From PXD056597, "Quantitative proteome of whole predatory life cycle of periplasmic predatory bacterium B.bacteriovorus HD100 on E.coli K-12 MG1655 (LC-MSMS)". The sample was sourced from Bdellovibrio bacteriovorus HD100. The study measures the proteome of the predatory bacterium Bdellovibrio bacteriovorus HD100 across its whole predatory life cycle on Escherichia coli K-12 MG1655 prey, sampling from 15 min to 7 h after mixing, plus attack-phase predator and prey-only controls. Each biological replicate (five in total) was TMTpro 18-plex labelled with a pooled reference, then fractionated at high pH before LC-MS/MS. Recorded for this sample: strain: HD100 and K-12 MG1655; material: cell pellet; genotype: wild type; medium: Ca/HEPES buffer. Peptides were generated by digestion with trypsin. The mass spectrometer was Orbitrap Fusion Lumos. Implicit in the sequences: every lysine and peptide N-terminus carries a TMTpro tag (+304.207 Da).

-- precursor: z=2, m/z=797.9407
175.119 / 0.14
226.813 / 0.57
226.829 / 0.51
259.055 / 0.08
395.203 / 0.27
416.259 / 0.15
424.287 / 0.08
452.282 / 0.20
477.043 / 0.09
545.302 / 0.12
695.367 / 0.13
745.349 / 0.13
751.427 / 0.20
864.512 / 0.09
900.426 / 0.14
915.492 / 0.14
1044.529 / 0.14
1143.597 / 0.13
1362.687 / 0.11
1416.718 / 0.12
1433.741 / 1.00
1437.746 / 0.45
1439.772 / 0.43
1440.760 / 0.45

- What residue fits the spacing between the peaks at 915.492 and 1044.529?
  The observed gap, 129.037, agrees with the residue mass of glutamate (E), 129.043.

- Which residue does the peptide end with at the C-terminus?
  R = arginine.

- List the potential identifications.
  1) FVEALGEELQR | 99%

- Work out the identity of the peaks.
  [(175.12, "y1 +R"), (416.26, "y3 +LQ"), (545.30, "y4 +E"), (915.49, "y8"), (1044.53, "y9 +E"), (1143.60, "y10 +V"), (452.28, "b1 +F"), (751.43, "b4 +VEA"), (864.51, "b5 +L"), (424.29, "a1")]

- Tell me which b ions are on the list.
  b1, b4 and b5.